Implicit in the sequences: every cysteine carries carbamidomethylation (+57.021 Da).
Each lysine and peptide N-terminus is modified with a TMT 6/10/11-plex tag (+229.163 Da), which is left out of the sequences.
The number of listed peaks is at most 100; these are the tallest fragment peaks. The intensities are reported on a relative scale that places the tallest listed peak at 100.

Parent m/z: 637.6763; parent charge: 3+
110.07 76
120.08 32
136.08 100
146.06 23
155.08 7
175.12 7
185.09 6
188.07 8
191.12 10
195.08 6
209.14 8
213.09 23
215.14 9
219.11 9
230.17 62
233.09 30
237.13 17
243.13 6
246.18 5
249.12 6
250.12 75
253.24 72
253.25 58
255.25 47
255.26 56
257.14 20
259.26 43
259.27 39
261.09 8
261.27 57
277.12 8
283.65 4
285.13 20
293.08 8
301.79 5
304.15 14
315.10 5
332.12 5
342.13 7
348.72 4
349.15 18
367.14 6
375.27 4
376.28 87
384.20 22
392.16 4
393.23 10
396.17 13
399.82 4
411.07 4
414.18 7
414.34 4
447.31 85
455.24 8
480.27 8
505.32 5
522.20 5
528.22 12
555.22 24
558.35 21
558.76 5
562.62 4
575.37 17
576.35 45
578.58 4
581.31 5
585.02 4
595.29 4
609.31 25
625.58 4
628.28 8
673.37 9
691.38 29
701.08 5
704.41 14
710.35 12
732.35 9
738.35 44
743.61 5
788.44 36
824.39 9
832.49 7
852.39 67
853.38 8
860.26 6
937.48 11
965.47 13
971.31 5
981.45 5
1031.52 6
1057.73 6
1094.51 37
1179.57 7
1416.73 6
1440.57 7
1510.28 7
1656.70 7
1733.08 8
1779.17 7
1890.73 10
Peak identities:
  376.28 y1 +K
  447.31 y2 +A
  575.37 y3 +Q
  704.41 y4 +E
  393.23 b1 +Y
  480.27 b2 +S
  609.31 b3 +E
  738.35 b4 +E
  852.39 b5 +N
  965.47 b6 +L
  1094.51 b7 +E
  558.35 y3-NH3
  581.31 a3
  710.35 a4
  824.39 a5
  937.48 a6
  136.08 imm Y
  230.17 intact tag
Suggested sequence: YSEENLEIEQAK (0.99)
Modifications: only the fixed ones | Chemical formula: C78[13C]8H137N17[15N]2O29 | Precursor error: +1.7 ppm | Share of listed intensity explained: 33% | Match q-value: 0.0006 | Protein match: endopeptidase La (MGAL_10B003575, A0A8B6GU80)

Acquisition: Organism(s): Mytilus galloprovincialis. Recorded for this sample: material: oocytes; multiplexed conditions: seawater control, DMSO 1.5 M, ethylene glycol 1.5 M, each cryoprotectant with flash freezing or monitored slow freezing; fraction: 2. The peptides come from proteins digested with trypsin. The experiment used LTQ Orbitrap Elite as its mass spectrometer.